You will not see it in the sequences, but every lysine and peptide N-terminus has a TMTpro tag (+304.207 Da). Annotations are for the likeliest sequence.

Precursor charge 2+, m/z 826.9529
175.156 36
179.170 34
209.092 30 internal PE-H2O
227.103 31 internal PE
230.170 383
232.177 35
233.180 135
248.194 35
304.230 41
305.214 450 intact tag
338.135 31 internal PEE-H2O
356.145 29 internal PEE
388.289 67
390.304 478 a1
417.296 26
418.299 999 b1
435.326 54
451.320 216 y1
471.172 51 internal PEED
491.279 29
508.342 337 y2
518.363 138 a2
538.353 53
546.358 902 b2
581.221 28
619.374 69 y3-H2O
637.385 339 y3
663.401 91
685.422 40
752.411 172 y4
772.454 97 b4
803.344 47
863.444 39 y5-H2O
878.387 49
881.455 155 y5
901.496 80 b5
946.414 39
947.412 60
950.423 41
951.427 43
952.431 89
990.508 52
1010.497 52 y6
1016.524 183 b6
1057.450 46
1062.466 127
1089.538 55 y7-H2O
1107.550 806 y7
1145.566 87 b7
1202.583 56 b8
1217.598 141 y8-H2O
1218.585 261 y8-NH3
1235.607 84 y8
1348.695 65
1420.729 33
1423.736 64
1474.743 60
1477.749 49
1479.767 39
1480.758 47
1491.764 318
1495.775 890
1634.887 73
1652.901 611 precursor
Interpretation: IQPEEDEGK
Est. probability: 0.99
Monoisotopic mass: 1651.8914 Da
Mass error: -0.1 ppm
Matched intensity: 68%
Bonds covered: 8 of 8
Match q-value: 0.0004
Taxon: Homo sapiens
Precursor neutral mass: 1651.891 Da
Order not shown by the fragments: none

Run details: The material is from Homo sapiens. Proteolysis was carried out with trypsin. Spectra from Q Exactive HF-X. These are deconvoluted peaks, so an ion of higher charge, the precursor included, can appear at its 1+ m/z.